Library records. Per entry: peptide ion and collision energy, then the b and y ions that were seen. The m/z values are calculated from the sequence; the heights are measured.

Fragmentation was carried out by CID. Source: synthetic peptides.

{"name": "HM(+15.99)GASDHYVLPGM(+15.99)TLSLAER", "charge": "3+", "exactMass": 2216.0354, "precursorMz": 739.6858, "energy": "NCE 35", "data": [[250.600, 1, "b5^2"], [285.102, 2, "b2"], [288.161, 1, "y5^2"], [304.162, 1, "y2"], [342.123, 1, "b3"], [375.199, 2, "y3"], [376.643, 10, "b7^2"], [395.227, 1, "y7^2"], [413.160, 1, "b4"], [458.174, 34, "b8^2"], [488.283, 5, "y4"], [497.255, 1, "y9^2"], [500.192, 2, "b5"], [507.709, 91, "b9^2"], [545.782, 57, "y10^2"], [564.251, 99, "b10^2"], [575.315, 9, "y5"], [602.324, 23, "y11^2"], [612.777, 3, "b11^2"], [615.219, 7, "b6"], [641.288, 4, "b12^2"], [651.858, 1, "y12^2"], [688.399, 7, "y6"], [714.805, 3, "b13^2"], [733.390, 10, "y13^2"], [752.278, 6, "b7"], [765.329, 5, "b14^2"], [789.446, 7, "y7"], [801.919, 3, "y14^2"], [821.871, 5, "b15^2"], [859.433, 2, "y15^2"], [865.387, 4, "b16^2"], [902.949, 2, "y16^2"], [915.341, 5, "b8"], [921.929, 3, "b17^2"], [936.482, 4, "y8"], [938.467, 1, "y17^2"], [957.448, 4, "b18^2"], [966.978, 13, "y18^2"], [993.503, 7, "y9"], [1014.410, 13, "b9"], [1021.969, 7, "b19^2"], [1040.495, 11, "y19^2"], [1090.556, 100, "y10"], [1127.494, 32, "b10"], [1203.640, 14, "y11"], [1224.547, 1, "b11"], [1281.568, 1, "b12"], [1302.709, 4, "y12"], [1465.772, 1, "y13"], [1602.831, 1, "y14"]]}

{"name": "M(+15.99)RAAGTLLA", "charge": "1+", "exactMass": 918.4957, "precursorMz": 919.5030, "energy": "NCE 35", "data": [[304.144, 3, "b2"], [316.223, 1, "y3"], [375.181, 5, "b3"], [417.271, 1, "y4"], [446.218, 8, "b4"], [503.239, 3, "b5"], [545.329, 6, "y6"], [604.287, 7, "b6"], [616.366, 8, "y7"], [717.371, 13, "b7"], [772.468, 20, "y8"], [830.455, 100, "b8"]]}

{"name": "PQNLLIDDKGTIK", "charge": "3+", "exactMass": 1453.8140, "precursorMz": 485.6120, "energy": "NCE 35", "data": [[147.113, 5, "y1"], [181.126, 1, "y3^2"], [226.119, 21, "b2"], [260.197, 5, "y2"], [273.684, 12, "y5^2"], [331.198, 100, "y6^2"], [340.162, 14, "b3"], [361.245, 3, "y3"], [388.711, 18, "y7^2"], [418.266, 24, "y4"], [445.253, 36, "y8^2"], [453.246, 52, "b4"], [501.795, 15, "y9^2"], [519.285, 1, "b9^2"], [546.361, 12, "y5"], [547.796, 6, "b10^2"], [558.337, 6, "y10^2"], [566.330, 55, "b5"], [598.320, 9, "b11^2"], [615.359, 92, "y11^2"], [654.862, 6, "b12^2"], [661.388, 18, "y6"], [679.388, 51, "y12^2"], [679.414, 51, "b6"], [776.415, 55, "y7"], [794.441, 35, "b7"], [889.499, 24, "y8"], [909.468, 7, "b8"], [1002.583, 5, "y9"], [1037.563, 1, "b9"], [1115.667, 1, "y10"], [1195.632, 1, "b11"]]}

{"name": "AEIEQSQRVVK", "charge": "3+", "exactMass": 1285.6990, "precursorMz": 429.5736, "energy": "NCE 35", "data": [[147.113, 1, "y1"], [173.128, 5, "y3^2"], [201.087, 10, "b2"], [246.181, 1, "y2"], [251.179, 1, "y4^2"], [314.171, 1, "b3"], [315.208, 1, "y5^2"], [345.250, 1, "y3"], [358.724, 1, "y6^2"], [443.214, 1, "b4"], [487.275, 16, "y8^2"], [501.351, 1, "y4"], [521.270, 1, "b9^2"], [543.817, 100, "y9^2"], [570.804, 1, "b10^2"], [608.338, 6, "y10^2"], [629.409, 1, "y5"], [658.304, 1, "b6"], [716.441, 1, "y6"], [786.363, 1, "b7"], [844.500, 1, "y7"], [942.464, 1, "b8"], [1041.532, 1, "b9"]]}

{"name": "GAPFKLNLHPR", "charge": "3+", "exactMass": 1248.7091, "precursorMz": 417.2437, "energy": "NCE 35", "data": [[129.066, 8, "b2"], [175.119, 1, "y1"], [205.119, 1, "y3^2"], [226.119, 1, "b3"], [251.145, 1, "b5^2"], [261.661, 2, "y4^2"], [272.172, 5, "y2"], [364.708, 1, "b7^2"], [373.187, 3, "b4"], [409.231, 9, "y3"], [439.272, 3, "y7^2"], [489.780, 3, "b9^2"], [501.282, 1, "b5"], [512.806, 15, "y8^2"], [522.315, 1, "y4"], [538.306, 1, "b10^2"], [561.333, 100, "y9^2"], [596.851, 4, "y10^2"], [614.366, 1, "b6"], [636.358, 1, "y5"], [728.409, 1, "b7"], [749.442, 1, "y6"], [841.493, 1, "b8"], [877.537, 1, "y7"]]}

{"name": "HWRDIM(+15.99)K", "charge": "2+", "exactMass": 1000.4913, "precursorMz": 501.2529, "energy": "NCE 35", "data": [[147.113, 5, "y1"], [294.148, 5, "y2"], [298.140, 8, "b4^2"], [324.146, 18, "b2"], [339.684, 15, "y5^2"], [354.682, 13, "b5^2"], [407.232, 62, "y3"], [428.200, 100, "b6^2"], [432.723, 71, "y6^2"], [522.259, 10, "y4"], [595.274, 82, "b4"], [678.360, 60, "y5"], [708.358, 14, "b5"], [855.393, 34, "b6"], [864.440, 57, "y6"]]}

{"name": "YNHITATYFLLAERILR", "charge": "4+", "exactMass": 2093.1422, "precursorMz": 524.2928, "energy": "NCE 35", "data": [[175.119, 1, "y1"], [186.468, 1, "y4^3"], [201.147, 1, "y3^2"], [208.090, 1, "b3^2"], [229.482, 1, "y5^3"], [253.161, 1, "y6^3"], [278.114, 2, "b2"], [279.198, 2, "y4^2"], [288.203, 1, "y2"], [290.855, 1, "y7^3"], [315.156, 3, "b5^2"], [328.550, 5, "y8^3"], [343.719, 6, "y5^2"], [350.674, 5, "b6^2"], [377.573, 26, "y9^3"], [379.238, 24, "y6^2"], [401.198, 15, "b7^2"], [401.287, 15, "y3"], [415.172, 4, "b3"], [431.927, 34, "y10^3"], [435.780, 75, "y7^2"], [465.610, 31, "y11^3"], [482.730, 26, "b8^2"], [489.289, 6, "y12^3"], [492.322, 67, "y8^2"], [528.257, 1, "b4"], [556.264, 10, "b9^2"], [557.388, 3, "y4"], [565.856, 100, "y9^2"], [606.353, 3, "y15^3"], [612.806, 8, "b10^2"], [629.304, 5, "b5"], [640.684, 1, "b16^3"], [644.367, 3, "y16^3"], [647.388, 66, "y10^2"], [669.348, 4, "b11^2"], [686.431, 1, "y5"], [697.911, 17, "y11^2"], [700.341, 10, "b6"], [704.867, 2, "b12^2"], [733.430, 10, "y12^2"], [757.468, 2, "y6"], [769.388, 1, "b13^2"], [801.389, 11, "b7"], [840.496, 1, "y14^2"], [847.438, 1, "b14^2"], [870.552, 1, "y7"], [903.981, 1, "b15^2"], [960.523, 1, "b16^2"], [964.452, 5, "b8"], [983.636, 1, "y8"], [1111.521, 1, "b9"], [1224.605, 1, "b10"], [1337.689, 1, "b11"]]}

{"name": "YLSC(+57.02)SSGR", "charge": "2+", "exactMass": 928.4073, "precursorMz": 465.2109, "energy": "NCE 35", "data": [[175.119, 4, "y1"], [232.140, 3, "y2"], [277.155, 39, "b2"], [319.172, 5, "y3"], [327.137, 6, "y6^2"], [364.187, 9, "b3"], [383.679, 8, "y7^2"], [406.204, 12, "y4"], [524.217, 5, "b4"], [566.235, 16, "y5"], [611.249, 2, "b5"], [653.267, 100, "y6"], [698.281, 2, "b6"], [755.303, 3, "b7"], [766.351, 6, "y7"]]}

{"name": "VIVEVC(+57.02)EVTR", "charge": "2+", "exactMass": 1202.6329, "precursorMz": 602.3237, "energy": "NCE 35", "data": [[175.119, 2, "y1"], [213.160, 27, "b2"], [276.167, 15, "y2"], [312.228, 11, "b3"], [332.658, 1, "y5^2"], [375.235, 7, "y3"], [382.192, 2, "y6^2"], [441.271, 22, "b4"], [446.713, 1, "y7^2"], [496.247, 46, "y8^2"], [504.278, 12, "y4"], [540.339, 26, "b5"], [552.790, 5, "y9^2"], [664.308, 63, "y5"], [700.370, 7, "b6"], [763.377, 45, "y6"], [829.412, 6, "b7"], [892.419, 56, "y7"], [928.481, 12, "b8"], [991.488, 100, "y8"], [1029.529, 5, "b9"], [1104.572, 1, "y9"]]}

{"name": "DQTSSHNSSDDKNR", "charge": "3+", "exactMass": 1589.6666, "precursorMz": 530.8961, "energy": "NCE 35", "data": [[175.119, 5, "y1"], [209.132, 4, "y3^2"], [244.093, 28, "b2"], [266.646, 16, "y4^2"], [289.162, 5, "y2"], [324.159, 3, "y5^2"], [345.140, 3, "b3"], [385.657, 9, "b7^2"], [417.257, 5, "y3"], [429.173, 1, "b8^2"], [519.205, 67, "b5"], [580.258, 22, "y10^2"], [623.774, 59, "y11^2"], [647.311, 8, "y5"], [651.763, 2, "b12^2"], [674.298, 100, "y12^2"], [770.306, 1, "b7"], [821.375, 1, "y7"], [1059.397, 2, "b10"], [1174.424, 1, "b11"]]}

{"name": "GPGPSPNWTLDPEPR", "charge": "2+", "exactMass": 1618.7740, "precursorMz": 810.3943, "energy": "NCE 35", "data": [[272.172, 22, "y2"], [309.156, 1, "b4"], [396.188, 1, "b5"], [401.214, 1, "y3"], [414.217, 1, "y7^2"], [493.241, 1, "b6"], [498.267, 100, "y4"], [507.256, 1, "y8^2"], [564.278, 1, "y9^2"], [607.283, 2, "b7"], [613.294, 8, "y5"], [656.320, 1, "y11^2"], [704.846, 5, "y12^2"], [726.378, 2, "y6"], [733.357, 5, "y13^2"], [781.884, 3, "y14^2"], [793.363, 16, "b8"], [827.426, 5, "y7"], [894.410, 1, "b9"], [1007.495, 2, "b10"], [1013.505, 4, "y8"], [1122.521, 98, "b11"], [1127.548, 1, "y9"], [1219.574, 1, "b12"], [1224.601, 11, "y10"], [1311.633, 1, "y11"], [1348.617, 9, "b13"], [1408.686, 1, "y12"], [1445.670, 1, "b14"], [1465.707, 2, "y13"]]}

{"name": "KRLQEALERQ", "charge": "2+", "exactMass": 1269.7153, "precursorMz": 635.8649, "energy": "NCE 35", "data": [[285.203, 5, "b2"], [303.178, 11, "y2"], [328.198, 1, "b5^2"], [373.196, 1, "y6^2"], [398.287, 3, "b3"], [420.259, 2, "b7^2"], [432.220, 3, "y3"], [437.225, 1, "y7^2"], [484.780, 3, "b8^2"], [526.346, 6, "b4"], [545.304, 8, "y4"], [562.830, 55, "b9^2"], [571.817, 100, "y9^2"], [616.341, 25, "y5"], [655.389, 15, "b5"], [726.426, 4, "b6"], [745.384, 6, "y6"], [839.510, 9, "b7"], [873.442, 4, "y7"], [968.552, 26, "b8"], [986.527, 22, "y8"], [1124.653, 9, "b9"], [1142.628, 3, "y9"]]}

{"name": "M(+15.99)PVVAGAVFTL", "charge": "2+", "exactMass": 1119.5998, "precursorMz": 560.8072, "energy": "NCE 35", "data": [[233.150, 49, "y2"], [245.095, 14, "b2"], [344.164, 2, "b3"], [380.218, 41, "y3"], [443.232, 18, "b4"], [479.286, 22, "y4"], [514.269, 11, "b5"], [550.324, 4, "y5"], [571.291, 1, "b6"], [607.345, 6, "y6"], [642.328, 30, "b7"], [678.382, 17, "y7"], [741.396, 62, "b8"], [777.451, 7, "y8"], [876.519, 7, "y9"], [888.465, 100, "b9"], [973.572, 1, "y10"], [989.512, 20, "b10"]]}

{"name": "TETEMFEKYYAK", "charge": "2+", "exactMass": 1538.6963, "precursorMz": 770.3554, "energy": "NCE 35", "data": [[218.150, 1, "y2"], [231.098, 6, "b2"], [332.145, 3, "b3"], [381.213, 10, "y3"], [401.211, 1, "y6^2"], [461.188, 4, "b4"], [474.745, 1, "y7^2"], [498.721, 1, "b8^2"], [540.265, 12, "y8^2"], [544.277, 22, "y4"], [580.252, 1, "b9^2"], [592.228, 4, "b5"], [604.786, 7, "y9^2"], [655.310, 100, "y10^2"], [661.784, 1, "b10^2"], [672.372, 25, "y5"], [697.303, 1, "b11^2"], [719.832, 9, "y11^2"], [739.297, 7, "b6"], [801.414, 23, "y6"], [868.339, 6, "b7"], [948.483, 49, "y7"], [996.434, 4, "b8"], [1079.523, 38, "y8"], [1159.498, 11, "b9"], [1208.566, 14, "y9"], [1309.613, 24, "y10"], [1322.561, 12, "b10"], [1393.598, 12, "b11"], [1438.656, 1, "y11"]]}